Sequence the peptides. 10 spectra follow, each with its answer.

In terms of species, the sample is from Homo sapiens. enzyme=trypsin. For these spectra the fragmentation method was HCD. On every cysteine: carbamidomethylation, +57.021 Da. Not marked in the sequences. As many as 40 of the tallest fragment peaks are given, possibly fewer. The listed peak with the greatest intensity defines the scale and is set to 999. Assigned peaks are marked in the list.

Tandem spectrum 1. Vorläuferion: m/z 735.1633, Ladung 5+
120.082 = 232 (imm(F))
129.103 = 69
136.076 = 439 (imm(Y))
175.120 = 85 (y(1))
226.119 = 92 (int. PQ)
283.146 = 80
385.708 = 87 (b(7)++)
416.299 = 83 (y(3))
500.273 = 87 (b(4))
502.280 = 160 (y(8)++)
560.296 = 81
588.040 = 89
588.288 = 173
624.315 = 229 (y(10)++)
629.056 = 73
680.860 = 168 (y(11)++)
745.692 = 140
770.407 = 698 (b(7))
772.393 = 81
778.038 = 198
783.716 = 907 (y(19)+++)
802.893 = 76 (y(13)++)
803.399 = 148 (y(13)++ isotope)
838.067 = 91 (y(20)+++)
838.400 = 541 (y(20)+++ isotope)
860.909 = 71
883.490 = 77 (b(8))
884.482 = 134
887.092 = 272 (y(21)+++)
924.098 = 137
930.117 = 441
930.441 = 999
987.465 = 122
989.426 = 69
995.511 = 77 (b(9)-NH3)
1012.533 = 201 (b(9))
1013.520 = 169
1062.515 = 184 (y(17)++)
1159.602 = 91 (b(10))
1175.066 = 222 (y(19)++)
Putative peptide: KELEVNGIEFYPQKEFDEDLEDKTENDKIR selected as M+1
Confidence: 90%

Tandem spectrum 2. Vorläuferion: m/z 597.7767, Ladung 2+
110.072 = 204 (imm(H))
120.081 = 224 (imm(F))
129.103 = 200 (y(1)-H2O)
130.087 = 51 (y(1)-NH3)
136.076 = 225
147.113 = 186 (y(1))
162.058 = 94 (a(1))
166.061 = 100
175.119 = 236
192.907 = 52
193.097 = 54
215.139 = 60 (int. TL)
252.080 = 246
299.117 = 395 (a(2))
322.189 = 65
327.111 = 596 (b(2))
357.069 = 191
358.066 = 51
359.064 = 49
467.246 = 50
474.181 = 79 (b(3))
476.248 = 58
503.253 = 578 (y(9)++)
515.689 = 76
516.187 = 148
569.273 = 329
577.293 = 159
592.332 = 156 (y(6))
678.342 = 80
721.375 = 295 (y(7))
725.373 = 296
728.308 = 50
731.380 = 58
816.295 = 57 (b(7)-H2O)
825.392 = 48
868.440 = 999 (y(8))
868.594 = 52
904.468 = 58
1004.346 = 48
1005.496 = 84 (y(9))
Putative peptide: [+42.0106]-M[+15.9949]HFESGSTLK
Confidence: 99%

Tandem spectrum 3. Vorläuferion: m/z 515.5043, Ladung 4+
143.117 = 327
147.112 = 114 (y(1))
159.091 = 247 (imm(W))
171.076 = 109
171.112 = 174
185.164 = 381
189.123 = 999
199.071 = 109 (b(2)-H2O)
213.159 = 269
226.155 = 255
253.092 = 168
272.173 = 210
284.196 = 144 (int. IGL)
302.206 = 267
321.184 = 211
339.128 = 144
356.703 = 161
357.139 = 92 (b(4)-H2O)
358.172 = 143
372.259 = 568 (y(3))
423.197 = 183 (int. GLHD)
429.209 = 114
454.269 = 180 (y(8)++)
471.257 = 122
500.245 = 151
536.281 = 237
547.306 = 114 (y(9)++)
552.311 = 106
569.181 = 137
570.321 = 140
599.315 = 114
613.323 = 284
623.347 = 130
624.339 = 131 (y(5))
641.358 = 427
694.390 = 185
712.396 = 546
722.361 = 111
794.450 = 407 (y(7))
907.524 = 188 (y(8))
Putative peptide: ESGTDDFNVWIGLHDPKK selected as M+1
Confidence: 90%

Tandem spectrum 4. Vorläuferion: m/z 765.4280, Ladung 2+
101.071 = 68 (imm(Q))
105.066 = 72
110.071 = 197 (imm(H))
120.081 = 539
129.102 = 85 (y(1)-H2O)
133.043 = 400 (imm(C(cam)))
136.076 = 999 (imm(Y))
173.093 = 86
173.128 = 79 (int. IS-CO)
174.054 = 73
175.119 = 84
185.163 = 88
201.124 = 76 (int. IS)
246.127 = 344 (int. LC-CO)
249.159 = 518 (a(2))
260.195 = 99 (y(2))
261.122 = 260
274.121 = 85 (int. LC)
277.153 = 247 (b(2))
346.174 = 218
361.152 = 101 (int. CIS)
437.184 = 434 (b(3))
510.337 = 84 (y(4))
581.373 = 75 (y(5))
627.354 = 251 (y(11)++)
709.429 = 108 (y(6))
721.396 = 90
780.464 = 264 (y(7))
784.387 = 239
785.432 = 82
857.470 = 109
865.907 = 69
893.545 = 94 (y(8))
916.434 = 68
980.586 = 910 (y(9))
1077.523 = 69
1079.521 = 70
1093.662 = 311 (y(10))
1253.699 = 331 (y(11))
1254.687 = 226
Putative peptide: YLCISLAQAHILK
Confidence: 99%

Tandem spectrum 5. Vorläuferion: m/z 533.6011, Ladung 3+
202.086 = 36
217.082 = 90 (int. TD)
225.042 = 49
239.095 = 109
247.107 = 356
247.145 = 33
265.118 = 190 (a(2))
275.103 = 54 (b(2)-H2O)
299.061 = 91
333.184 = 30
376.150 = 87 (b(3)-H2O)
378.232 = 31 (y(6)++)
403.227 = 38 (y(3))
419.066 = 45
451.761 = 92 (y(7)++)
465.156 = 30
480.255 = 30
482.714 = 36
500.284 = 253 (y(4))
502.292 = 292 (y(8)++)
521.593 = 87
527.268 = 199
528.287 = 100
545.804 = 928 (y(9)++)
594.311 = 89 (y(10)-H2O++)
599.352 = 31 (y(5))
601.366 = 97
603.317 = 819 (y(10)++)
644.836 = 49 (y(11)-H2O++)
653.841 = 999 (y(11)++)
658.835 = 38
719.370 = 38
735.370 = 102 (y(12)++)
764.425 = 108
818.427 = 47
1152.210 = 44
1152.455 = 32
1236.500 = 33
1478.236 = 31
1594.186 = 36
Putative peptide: Q[+0.9840]YTDSTFRVPVER
Confidence: 85%
Not ruled out: QYTDSTFRVPVER selected as M+1 [10%]

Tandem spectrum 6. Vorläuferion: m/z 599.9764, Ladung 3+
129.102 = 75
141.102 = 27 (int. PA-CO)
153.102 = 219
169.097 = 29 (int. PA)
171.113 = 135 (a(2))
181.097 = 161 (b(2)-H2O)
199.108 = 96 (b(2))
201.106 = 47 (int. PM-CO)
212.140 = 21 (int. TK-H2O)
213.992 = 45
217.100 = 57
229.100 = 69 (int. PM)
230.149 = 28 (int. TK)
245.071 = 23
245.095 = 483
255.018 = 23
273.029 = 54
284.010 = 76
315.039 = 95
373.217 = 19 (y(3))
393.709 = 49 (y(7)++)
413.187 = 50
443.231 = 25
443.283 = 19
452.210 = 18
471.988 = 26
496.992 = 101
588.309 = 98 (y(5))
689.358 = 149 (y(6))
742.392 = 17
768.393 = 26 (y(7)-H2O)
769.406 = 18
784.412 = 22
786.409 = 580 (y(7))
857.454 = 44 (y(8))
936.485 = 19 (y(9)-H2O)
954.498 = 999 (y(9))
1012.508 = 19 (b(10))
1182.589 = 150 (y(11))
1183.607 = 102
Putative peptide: PTSTTKPMPAPTSQTPR
Confidence: 99%

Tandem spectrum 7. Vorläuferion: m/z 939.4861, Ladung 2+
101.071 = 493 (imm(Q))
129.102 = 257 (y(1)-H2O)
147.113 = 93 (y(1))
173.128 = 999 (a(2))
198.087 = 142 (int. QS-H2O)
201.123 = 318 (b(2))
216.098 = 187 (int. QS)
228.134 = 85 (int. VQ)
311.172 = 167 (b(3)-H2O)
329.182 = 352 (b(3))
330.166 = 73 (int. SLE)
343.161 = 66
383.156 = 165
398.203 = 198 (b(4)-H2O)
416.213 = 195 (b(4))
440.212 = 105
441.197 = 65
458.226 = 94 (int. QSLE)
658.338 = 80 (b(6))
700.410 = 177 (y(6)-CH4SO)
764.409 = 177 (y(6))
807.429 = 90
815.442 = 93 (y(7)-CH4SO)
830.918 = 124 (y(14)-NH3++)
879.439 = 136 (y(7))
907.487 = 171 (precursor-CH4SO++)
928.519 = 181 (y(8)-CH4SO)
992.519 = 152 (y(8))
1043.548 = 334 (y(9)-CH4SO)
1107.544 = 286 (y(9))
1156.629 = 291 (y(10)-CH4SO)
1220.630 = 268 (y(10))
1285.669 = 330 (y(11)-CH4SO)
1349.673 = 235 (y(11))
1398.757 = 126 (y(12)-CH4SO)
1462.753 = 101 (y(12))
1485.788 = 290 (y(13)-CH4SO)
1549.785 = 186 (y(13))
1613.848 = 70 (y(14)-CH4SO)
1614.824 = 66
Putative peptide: TVQSLEIDLDSM[+15.9949]RNLK
Confidence: 99%

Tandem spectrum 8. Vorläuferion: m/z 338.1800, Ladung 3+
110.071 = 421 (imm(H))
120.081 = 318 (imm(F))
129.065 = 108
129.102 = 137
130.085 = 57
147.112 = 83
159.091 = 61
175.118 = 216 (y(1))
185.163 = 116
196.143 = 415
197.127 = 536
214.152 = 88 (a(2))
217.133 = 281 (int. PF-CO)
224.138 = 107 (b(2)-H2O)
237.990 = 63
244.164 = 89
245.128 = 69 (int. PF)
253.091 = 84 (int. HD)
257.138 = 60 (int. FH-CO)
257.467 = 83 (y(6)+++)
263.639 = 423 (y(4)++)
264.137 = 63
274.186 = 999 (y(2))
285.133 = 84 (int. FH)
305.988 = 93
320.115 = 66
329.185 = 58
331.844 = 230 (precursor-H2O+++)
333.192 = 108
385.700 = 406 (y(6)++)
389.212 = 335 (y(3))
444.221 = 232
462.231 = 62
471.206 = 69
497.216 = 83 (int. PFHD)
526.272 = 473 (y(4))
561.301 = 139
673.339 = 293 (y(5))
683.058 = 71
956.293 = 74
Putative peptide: QIPFHDVR selected as M+1
Confidence: 85%
Not ruled out: Q[+0.9840]IPFHDVR [5%]

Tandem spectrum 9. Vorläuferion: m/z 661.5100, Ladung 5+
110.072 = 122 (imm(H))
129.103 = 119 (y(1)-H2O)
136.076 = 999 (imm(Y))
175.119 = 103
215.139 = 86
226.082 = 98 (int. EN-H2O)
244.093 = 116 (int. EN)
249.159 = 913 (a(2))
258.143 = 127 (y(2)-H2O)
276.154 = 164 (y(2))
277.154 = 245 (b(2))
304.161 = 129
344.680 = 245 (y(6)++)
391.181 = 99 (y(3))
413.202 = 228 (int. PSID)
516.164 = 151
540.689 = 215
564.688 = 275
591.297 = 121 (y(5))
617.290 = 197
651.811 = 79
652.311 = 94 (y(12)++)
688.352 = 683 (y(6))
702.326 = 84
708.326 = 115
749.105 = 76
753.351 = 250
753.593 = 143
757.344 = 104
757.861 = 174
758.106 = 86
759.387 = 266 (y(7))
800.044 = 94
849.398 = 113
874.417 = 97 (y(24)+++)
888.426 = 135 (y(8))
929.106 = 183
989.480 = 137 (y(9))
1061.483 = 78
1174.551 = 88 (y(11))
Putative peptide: YLENYDAIRVTHETSAHEGQTEAPSIDEK
Confidence: 90%

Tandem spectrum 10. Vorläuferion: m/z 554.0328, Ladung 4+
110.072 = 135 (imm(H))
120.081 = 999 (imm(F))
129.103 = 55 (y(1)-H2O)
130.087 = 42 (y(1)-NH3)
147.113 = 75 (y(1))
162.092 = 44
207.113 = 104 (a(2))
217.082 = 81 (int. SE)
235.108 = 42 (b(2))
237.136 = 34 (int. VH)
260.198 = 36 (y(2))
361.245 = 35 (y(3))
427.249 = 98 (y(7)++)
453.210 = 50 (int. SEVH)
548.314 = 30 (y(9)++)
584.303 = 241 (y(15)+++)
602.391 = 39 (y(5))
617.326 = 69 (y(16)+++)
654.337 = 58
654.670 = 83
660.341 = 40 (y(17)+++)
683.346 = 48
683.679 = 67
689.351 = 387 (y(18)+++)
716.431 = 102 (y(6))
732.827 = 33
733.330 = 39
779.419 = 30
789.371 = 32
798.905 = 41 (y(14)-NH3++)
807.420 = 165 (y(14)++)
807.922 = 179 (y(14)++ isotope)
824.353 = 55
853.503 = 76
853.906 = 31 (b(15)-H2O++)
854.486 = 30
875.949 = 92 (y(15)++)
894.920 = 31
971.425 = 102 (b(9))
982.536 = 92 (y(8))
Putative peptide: FSEVHGAENFIQ[+0.9840]HNLQTLK
Confidence: 98%